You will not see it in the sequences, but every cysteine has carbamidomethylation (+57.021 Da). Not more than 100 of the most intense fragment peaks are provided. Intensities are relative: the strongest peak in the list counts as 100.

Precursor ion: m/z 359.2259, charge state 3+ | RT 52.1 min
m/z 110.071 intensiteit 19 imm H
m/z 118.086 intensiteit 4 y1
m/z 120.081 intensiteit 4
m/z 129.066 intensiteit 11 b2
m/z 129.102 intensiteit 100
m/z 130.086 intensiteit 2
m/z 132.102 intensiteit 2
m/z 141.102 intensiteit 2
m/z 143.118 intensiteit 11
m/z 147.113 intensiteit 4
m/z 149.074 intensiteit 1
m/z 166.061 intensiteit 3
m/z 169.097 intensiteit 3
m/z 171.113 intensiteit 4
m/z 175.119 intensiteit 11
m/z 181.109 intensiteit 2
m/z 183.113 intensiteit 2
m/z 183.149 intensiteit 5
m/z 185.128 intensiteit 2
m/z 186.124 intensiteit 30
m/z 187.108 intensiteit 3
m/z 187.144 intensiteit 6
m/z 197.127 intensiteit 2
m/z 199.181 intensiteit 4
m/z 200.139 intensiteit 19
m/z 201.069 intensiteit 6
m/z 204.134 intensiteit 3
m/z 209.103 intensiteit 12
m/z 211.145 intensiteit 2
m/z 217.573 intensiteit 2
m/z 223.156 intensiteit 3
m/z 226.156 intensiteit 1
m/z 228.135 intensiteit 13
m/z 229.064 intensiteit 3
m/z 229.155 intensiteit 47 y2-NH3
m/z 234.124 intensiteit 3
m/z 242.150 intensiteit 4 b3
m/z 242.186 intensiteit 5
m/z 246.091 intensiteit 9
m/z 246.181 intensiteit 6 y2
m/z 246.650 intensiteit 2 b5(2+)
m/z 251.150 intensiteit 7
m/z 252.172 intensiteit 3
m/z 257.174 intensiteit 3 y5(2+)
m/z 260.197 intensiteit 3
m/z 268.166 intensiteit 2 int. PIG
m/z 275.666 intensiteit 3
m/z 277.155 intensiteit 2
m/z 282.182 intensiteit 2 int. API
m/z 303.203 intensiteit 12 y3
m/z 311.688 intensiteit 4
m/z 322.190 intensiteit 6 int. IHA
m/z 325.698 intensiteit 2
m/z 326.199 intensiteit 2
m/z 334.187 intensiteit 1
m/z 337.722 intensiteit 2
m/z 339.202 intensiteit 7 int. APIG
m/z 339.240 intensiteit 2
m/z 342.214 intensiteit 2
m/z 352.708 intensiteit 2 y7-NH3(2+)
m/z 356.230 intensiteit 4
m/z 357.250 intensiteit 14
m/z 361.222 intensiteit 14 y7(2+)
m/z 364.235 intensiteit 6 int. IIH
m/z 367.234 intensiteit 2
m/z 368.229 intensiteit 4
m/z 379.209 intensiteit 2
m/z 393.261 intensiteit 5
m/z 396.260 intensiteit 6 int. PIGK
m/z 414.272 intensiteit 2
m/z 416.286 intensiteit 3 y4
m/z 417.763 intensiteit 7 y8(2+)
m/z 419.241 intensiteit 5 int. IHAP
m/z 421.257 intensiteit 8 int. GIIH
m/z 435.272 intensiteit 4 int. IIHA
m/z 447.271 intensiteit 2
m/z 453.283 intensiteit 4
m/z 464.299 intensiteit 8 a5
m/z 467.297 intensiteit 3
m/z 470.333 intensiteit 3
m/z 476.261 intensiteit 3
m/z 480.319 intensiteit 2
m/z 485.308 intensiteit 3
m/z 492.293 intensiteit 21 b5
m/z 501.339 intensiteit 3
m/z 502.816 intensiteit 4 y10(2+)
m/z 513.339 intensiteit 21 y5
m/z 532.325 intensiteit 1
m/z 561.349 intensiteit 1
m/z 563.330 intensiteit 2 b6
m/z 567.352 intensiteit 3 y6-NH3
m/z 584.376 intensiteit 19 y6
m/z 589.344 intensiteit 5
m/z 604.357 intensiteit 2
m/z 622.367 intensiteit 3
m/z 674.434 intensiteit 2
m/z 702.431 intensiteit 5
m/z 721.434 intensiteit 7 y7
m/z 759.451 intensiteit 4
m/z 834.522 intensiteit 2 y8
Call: AGIIHAPIGKV (0.99)
Modifications: none; Chemical formula: C50H86N14O12; Error: +0.8 ppm; Intensity explained: 40%; Bond coverage: 10 of 10; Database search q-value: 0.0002; Observed mass: 1074.656 Da; Peptide ends: one end was not made by the enzyme

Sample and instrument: Proteins were cut into peptides with trypsin. Fragment spectra were generated by HCD and measured on Orbitrap Exploris 480.